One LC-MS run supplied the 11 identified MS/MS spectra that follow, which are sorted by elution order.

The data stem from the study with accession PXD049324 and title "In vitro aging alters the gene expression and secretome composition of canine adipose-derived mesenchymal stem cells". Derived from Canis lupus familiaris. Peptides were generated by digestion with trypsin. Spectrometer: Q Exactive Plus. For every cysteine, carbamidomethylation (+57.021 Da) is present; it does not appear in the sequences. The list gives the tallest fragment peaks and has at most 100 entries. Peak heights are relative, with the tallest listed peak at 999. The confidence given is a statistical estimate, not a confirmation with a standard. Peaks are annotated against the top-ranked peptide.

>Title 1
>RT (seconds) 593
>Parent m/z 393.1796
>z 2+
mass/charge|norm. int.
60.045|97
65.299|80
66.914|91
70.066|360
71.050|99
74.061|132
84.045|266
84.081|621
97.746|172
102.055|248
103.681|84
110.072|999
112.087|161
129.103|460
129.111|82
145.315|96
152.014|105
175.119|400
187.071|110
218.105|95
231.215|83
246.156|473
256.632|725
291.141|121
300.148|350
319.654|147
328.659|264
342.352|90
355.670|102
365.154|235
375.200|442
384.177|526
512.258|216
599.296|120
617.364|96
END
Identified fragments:
- 175.119: y1
- 246.156: y2
- 375.200: y3
- 512.258: y4
- 256.632: y4^2
- 599.296: y5
- 300.148: y5^2
- 328.659: y6^2
- 187.071: b2
- 291.141: y5-18^2
- 319.654: y6-18^2
- 102.055: a1
- 384.177: parent-18^2
- 60.045: Imm-S
- 84.045: Imm-E-18
- 110.072: Imm-H
- 112.087: Imm-R-17
Hits:
- EGSHEAR: confident

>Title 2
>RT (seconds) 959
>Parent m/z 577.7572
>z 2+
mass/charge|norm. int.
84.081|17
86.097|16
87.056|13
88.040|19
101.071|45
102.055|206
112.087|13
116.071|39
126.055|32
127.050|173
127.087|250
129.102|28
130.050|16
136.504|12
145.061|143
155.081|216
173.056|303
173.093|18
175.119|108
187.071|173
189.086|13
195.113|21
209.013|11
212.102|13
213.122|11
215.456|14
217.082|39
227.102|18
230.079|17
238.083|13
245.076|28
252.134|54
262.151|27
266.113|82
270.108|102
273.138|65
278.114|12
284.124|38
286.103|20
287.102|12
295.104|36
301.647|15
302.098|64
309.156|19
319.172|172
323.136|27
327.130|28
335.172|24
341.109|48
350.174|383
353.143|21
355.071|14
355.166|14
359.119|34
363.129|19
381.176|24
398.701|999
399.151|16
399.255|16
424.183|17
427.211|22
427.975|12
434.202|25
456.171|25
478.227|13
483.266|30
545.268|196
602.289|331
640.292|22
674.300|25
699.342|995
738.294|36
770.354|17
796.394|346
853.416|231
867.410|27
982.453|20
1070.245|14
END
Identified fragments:
- 175.119: y1
- 262.151: y2
- 319.172: y3
- 545.268: y5
- 602.289: y6
- 301.647: y6^2
- 699.342: y7
- 350.174: y7^2
- 796.394: y8
- 398.701: y8^2
- 853.416: y9
- 427.211: y9^2
- 982.453: y10
- 173.056: b2
- 302.098: b3
- 359.119: b4
- 456.171: b5
- 341.109: b4-18
- 145.061: a2
- 127.087: int GP-28
- 155.081: int GP
- 187.071: int EG
- 195.113: int PP
- 217.082: int DE-28
- 227.102: int PE
- 245.076: int DE
- 252.134: int GPP
- 266.113: int EGP-18
- 284.124: int EGP
- 309.156: int GPPG
- 381.176: int EGPP
- 399.151: int DEGP
- 478.227: int PPGPE
- 88.040: Imm-D
- 102.055: Imm-E
- 112.087: Imm-R-17
Hits:
- GDEGPPGPEGSR: confident

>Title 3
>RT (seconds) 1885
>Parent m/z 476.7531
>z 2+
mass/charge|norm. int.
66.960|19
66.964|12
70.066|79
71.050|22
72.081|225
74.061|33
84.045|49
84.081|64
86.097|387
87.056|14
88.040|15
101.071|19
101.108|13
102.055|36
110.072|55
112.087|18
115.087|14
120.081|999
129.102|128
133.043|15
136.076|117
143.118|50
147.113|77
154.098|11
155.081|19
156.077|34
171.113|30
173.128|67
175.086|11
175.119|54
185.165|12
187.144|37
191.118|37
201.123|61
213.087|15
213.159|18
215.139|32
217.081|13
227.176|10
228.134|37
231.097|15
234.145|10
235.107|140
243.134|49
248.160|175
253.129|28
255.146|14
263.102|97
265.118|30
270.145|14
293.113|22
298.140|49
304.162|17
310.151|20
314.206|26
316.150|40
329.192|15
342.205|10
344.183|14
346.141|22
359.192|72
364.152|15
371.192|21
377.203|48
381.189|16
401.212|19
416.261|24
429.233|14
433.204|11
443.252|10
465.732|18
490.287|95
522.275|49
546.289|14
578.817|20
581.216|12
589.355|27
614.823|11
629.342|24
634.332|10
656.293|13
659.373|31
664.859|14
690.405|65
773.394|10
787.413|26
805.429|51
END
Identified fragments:
- 147.113: y1
- 248.160: y2
- 377.203: y3
- 490.287: y4
- 589.355: y5
- 690.405: y6
- 805.429: y7
- 263.102: b2
- 364.152: b3
- 129.102: y1-18
- 359.192: y3-18
- 787.413: y7-18
- 346.141: b3-18
- 235.107: a2
- 173.128: int TV-28
- 185.165: int VL-28
- 201.123: int TV
- 213.087: int ET-18
- 213.159: int VL
- 215.139: int LE-28
- 217.081: int DT
- 231.097: int ET
- 243.134: int LE
- 298.140: int DTV-18
- 314.206: int TVL
- 316.150: int DTV
- 344.183: int LET
- 429.233: int DTVL
- 443.252: int TVLE
- 72.081: Imm-V
- 74.061: Imm-T
- 84.045: Imm-E-18
- 84.081: Imm-K-17
- 86.097: Imm-L/I
- 88.040: Imm-D
- 101.108: Imm-K
- 102.055: Imm-E
- 120.081: Imm-F
Hits:
- FDTVLETK: confident

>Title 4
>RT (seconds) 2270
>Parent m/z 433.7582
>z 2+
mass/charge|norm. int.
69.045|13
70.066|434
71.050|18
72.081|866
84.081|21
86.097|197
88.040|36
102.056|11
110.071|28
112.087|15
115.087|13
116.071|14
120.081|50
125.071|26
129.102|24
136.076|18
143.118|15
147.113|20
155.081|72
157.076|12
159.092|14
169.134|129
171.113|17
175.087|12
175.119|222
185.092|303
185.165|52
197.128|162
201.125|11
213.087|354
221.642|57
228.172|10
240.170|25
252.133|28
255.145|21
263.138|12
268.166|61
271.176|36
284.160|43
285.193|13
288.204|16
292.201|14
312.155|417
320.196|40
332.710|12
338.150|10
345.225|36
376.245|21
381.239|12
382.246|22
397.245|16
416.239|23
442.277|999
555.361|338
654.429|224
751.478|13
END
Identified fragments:
- 175.119: y1
- 288.204: y2
- 345.225: y3
- 442.277: y4
- 221.642: y4^2
- 555.361: y5
- 654.429: y6
- 751.478: y7
- 376.245: y7^2
- 213.087: b2
- 312.155: b3
- 271.176: y2-17
- 88.040: a1
- 185.092: a2
- 284.160: a3
- 143.118: int GI-28
- 155.081: int PG
- 169.134: int PV-28
- 171.113: int GI
- 197.128: int PV
- 268.166: int IPG
- 70.066: Imm-P
- 72.081: Imm-V
- 86.097: Imm-L/I
- 112.087: Imm-R-17
Hits:
- DPVIPGIR: confident

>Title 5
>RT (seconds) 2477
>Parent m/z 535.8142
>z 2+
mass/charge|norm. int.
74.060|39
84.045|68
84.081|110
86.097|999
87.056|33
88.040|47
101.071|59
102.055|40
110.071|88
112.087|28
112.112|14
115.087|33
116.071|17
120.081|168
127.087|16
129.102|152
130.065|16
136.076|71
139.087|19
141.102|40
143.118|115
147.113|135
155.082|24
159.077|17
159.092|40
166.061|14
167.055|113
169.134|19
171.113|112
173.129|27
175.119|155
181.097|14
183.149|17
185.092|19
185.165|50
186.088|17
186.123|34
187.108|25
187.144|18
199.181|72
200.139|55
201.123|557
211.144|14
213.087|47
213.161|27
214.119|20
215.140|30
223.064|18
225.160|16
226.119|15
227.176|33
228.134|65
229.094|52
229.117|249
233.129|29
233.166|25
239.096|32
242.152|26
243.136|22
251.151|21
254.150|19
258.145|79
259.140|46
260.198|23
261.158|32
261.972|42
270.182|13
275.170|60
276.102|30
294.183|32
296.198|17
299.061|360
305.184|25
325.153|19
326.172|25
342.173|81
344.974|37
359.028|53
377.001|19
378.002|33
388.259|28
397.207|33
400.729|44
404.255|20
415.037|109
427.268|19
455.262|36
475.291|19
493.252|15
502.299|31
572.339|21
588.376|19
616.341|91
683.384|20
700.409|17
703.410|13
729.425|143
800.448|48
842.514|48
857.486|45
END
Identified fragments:
- 147.113: y1
- 275.170: y2
- 388.259: y3
- 502.299: y4
- 616.341: y5
- 729.425: y6
- 842.514: y7
- 229.117: b2
- 683.384: b6
- 129.102: y1-18
- 258.145: y2-17
- 243.136: y4-17^2
- 88.040: a1
- 201.123: a2
- 455.262: int ILNN
- 84.045: Imm-Q-17
- 84.081: Imm-K-17
- 86.097: Imm-L/I
- 87.056: Imm-N
- 101.071: Imm-Q
Hits:
- DLILNNLQK: confident

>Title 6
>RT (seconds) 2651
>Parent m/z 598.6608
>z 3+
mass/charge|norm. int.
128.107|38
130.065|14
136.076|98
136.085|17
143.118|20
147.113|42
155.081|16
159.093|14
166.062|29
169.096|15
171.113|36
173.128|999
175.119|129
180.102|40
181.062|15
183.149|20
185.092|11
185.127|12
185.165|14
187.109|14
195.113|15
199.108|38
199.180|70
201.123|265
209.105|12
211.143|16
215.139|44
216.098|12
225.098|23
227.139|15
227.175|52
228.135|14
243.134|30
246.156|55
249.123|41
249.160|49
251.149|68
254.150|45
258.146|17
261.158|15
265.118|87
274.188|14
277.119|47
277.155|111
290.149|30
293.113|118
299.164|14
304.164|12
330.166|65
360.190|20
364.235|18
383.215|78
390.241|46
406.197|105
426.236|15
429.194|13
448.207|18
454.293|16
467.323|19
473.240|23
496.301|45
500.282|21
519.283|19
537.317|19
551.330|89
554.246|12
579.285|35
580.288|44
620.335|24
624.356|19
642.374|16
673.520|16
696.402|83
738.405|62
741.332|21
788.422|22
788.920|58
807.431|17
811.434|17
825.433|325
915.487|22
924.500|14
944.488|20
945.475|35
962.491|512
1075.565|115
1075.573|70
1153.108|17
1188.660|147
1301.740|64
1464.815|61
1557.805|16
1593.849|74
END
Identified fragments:
- 175.119: y1
- 246.156: y2
- 383.215: y3
- 496.301: y4
- 624.356: y5
- 738.405: y6
- 825.433: y7
- 962.491: y8
- 1075.573: y9
- 1188.660: y10
- 1301.740: y11
- 1464.815: y12
- 1593.849: y13
- 201.123: b2
- 330.166: b3
- 944.488: y8-18
- 473.240: y8-17^2
- 642.374: y11-18^2
- 788.422: y13-18^2
- 788.920: y13-17^2
- 173.128: a2
- 199.180: int LL-28
- 209.105: int HA
- 215.139: int LE-28
- 225.098: int HS
- 227.175: int LL
- 243.134: int LE
- 249.160: int YL-28
- 251.149: int LH
- 265.118: int EY-28
- 277.155: int YL
- 293.113: int EY
- 364.235: int LLH
- 390.241: int YLL
- 406.197: int LEY
- 519.283: int LEYL
- 136.076: Imm-Y
Hits:
- SLEYLLLHSNQLHAR: confident

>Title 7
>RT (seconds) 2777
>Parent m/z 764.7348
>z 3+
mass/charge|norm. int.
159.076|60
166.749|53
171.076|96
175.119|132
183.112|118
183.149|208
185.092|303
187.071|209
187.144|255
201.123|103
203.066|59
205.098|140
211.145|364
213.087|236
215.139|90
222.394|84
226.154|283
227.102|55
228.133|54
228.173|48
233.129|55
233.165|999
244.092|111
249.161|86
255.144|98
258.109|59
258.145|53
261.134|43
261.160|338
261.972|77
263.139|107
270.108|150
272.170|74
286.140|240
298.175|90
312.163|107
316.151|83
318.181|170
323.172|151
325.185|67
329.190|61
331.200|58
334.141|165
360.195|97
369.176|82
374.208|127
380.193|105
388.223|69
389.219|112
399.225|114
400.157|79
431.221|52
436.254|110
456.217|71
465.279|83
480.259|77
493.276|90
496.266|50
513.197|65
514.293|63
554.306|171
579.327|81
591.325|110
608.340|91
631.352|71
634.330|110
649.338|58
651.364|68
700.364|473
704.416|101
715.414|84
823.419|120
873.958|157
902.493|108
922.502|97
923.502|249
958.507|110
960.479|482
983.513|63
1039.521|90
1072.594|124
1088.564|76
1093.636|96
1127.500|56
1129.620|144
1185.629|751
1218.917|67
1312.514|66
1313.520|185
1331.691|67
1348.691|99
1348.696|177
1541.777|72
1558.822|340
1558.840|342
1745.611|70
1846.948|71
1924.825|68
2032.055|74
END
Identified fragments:
- 700.364: y6
- 960.479: y8
- 1088.564: y9
- 1185.629: y10
- 1348.691: y11
- 1558.822: y13
- 873.958: y15^2
- 923.502: y16^2
- 2032.055: y18
- 261.160: b2
- 318.181: b3
- 233.165: a2
- 286.140: int GEV
- 298.175: int SPL
- 334.141: int FGE
- 374.208: int PLY
- 389.219: int YPK
- 399.225: int TSPL
Hits:
- LFGEVTSPLYPKPYPNNLDK: confident

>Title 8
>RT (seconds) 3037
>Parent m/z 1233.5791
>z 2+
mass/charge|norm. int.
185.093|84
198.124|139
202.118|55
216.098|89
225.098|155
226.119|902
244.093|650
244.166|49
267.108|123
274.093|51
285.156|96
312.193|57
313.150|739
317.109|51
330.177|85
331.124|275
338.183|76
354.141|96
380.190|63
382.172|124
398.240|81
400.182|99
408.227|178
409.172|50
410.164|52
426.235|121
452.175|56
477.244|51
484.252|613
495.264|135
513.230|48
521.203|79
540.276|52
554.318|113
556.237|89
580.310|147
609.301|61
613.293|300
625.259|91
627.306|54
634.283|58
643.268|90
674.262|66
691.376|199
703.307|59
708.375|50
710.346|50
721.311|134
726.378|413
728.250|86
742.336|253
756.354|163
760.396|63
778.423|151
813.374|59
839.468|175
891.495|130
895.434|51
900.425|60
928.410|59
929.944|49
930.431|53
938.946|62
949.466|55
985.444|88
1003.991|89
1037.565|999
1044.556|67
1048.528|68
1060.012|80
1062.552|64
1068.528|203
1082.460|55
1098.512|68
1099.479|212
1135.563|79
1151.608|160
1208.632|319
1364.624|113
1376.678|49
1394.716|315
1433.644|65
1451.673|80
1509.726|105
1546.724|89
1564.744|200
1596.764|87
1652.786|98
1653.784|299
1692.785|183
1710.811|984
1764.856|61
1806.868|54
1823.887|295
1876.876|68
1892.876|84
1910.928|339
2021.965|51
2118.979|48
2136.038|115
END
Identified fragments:
- 484.252: y4
- 613.293: y5
- 726.378: y6
- 839.468: y7
- 1037.565: y9
- 1151.608: y10
- 1208.632: y11
- 1394.716: y12
- 1509.726: y13
- 1596.764: y14
- 1653.784: y15
- 1710.811: y16
- 1823.887: y17
- 1910.928: y18
- 2136.038: y20
- 1068.528: y20^2
- 244.093: b2
- 331.124: b3
- 556.237: b5
- 643.268: b6
- 756.354: b7
- 813.374: b8
- 708.375: y6-18
- 1692.785: y16-18
- 1806.868: y17-17
- 2021.965: y19-17
- 1060.012: y20-17^2
- 410.164: b4-18
- 625.259: b6-18
- 216.098: a2
- 185.093: int SP
- 198.124: int PQ-28
- 225.098: int HS
- 226.119: int PQ
- 267.108: int EH
- 312.193: int PTL
- 313.150: int SPQ
- 317.109: int GGSD
- 338.183: int HSL
- 354.141: int EHS
- 400.182: int SPQS
- 426.235: int PQSL
- 540.276: int PQSLGG
- 554.318: int PTLLE
- 691.376: int PTLLEH
Hits:
- NESPQSLGGSDWGNPTLLEHSLQ: confident

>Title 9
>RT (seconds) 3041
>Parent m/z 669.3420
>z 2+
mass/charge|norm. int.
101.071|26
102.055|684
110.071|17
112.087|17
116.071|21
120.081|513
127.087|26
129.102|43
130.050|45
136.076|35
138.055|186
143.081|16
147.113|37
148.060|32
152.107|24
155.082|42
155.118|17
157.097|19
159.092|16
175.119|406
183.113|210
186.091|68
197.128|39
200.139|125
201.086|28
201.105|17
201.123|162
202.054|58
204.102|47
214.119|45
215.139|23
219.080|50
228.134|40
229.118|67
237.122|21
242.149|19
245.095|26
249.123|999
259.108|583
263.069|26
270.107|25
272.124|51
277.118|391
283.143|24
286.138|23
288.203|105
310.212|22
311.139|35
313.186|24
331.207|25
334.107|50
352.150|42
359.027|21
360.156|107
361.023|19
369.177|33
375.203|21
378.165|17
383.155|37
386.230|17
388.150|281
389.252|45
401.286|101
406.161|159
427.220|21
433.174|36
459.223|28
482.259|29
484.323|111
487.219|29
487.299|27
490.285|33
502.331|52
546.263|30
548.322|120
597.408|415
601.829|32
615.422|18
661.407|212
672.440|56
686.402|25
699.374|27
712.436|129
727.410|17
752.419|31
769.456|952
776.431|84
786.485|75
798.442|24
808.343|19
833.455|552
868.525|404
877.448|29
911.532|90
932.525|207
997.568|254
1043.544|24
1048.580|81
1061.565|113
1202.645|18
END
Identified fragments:
- 175.119: y1
- 288.203: y2
- 401.286: y3
- 548.322: y4
- 661.407: y5
- 331.207: y5^2
- 776.431: y6
- 833.455: y7
- 932.525: y8
- 1061.565: y9
- 277.118: b2
- 406.161: b3
- 484.323: y4-64
- 597.408: y5-64
- 712.436: y6-64
- 769.456: y7-64
- 868.525: y8-64
- 997.568: y9-64
- 259.108: b2-18
- 388.150: b3-18
- 487.219: b4-18
- 102.055: a1
- 249.123: a2
- 378.165: a3
- 129.102: int VG-28
- 157.097: int VG
- 201.123: int EV-28
- 229.118: int EV
- 272.124: int VGD
- 286.138: int EVG
- 433.174: int GDIM[Oxidation]
- 112.087: Imm-R-17
- 120.081: Imm-F
Hits:
- EFEVGDIM[Oxidation]LIR: confident

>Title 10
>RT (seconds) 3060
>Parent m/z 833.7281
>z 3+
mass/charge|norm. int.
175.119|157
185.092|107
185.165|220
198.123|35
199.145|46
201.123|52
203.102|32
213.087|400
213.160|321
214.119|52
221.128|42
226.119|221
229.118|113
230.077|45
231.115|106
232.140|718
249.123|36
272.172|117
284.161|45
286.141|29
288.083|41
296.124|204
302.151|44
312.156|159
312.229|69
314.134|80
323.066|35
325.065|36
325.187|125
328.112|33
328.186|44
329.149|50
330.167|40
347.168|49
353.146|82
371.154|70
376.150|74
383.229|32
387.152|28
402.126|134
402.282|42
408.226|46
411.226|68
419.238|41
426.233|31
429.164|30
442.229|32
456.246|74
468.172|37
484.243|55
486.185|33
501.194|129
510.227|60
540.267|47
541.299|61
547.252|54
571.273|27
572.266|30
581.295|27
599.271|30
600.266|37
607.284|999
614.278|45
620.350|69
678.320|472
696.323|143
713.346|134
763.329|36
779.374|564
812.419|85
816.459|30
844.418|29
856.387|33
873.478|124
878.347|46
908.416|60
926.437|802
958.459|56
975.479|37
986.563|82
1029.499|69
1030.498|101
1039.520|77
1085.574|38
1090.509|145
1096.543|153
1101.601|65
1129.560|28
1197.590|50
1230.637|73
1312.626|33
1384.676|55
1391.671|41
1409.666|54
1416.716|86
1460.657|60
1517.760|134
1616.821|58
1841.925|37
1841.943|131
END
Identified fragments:
- 175.119: y1
- 232.140: y2
- 347.168: y3
- 510.227: y4
- 607.284: y5
- 678.320: y6
- 779.374: y7
- 926.437: y8
- 1039.520: y9
- 1096.543: y10
- 1197.590: y11
- 1312.626: y12
- 1409.666: y13
- 213.160: b2
- 312.229: b3
- 541.299: b5
- 713.346: b7
- 812.419: b8
- 975.479: b9
- 1090.509: b10
- 1460.657: b14
- 540.267: y10-17^2
- 1391.671: y13-18
- 581.295: b6-17
- 696.323: b7-17
- 958.459: b9-17
- 185.165: a2
- 185.092: int DP-28
- 213.087: int DP
- 214.119: int VN
- 221.128: int FT-28
- 230.077: int ND
- 249.123: int FT
- 288.083: int DGD
- 296.124: int PDT-18
- 314.134: int PDT
- 328.112: int DPD
- 371.154: int PDTG
- 376.150: int YDP
- 387.152: int DGDV
- 402.126: int NDGD
- 429.164: int DPDT
- 442.229: int LVND
- 484.243: int PDTGI
Hits:
- VLVNDGDVYDPDTGIFTAPYDGR: confident

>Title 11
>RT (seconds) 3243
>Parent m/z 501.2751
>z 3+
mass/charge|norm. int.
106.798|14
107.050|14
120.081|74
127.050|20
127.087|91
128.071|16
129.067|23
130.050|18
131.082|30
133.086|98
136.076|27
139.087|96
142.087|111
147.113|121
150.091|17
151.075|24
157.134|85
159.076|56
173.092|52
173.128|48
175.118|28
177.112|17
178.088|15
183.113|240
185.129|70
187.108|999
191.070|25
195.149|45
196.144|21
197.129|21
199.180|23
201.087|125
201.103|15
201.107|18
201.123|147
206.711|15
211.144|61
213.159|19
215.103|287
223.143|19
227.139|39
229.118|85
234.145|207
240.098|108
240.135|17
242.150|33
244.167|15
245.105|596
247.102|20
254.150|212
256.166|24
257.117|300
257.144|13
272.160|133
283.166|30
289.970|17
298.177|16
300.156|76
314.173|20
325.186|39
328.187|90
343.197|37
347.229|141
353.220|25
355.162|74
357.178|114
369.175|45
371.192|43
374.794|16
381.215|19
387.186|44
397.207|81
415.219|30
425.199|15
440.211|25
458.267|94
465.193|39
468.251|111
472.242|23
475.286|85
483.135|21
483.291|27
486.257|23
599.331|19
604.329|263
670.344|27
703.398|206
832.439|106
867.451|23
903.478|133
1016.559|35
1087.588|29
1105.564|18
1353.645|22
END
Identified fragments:
- 147.113: y1
- 234.145: y2
- 347.229: y3
- 475.286: y4
- 604.329: y5
- 703.398: y6
- 832.439: y7
- 903.478: y8
- 1016.559: y9
- 1087.588: y10
- 215.103: b2
- 328.187: b3
- 415.219: b4
- 486.257: b5
- 458.267: y4-17
- 343.197: y6-18^2
- 397.207: b4-18
- 468.251: b5-18
- 187.108: a2
- 131.082: int SA-28
- 157.134: int AL-28
- 159.076: int SA
- 173.092: int AE-28
- 173.128: int LS-28
- 183.113: int LS-18
- 185.129: int AL
- 201.087: int AE
- 201.123: int LS
- 213.159: int VL
- 229.118: int EV
- 242.150: int QL
- 254.150: int LSA-18
- 256.166: int ALA
- 272.160: int LSA
- 300.156: int AEV
- 314.173: int LAE
- 357.178: int VEQ
- 371.192: int EQL
Hits:
- DVLSALAEVEQLSK: confident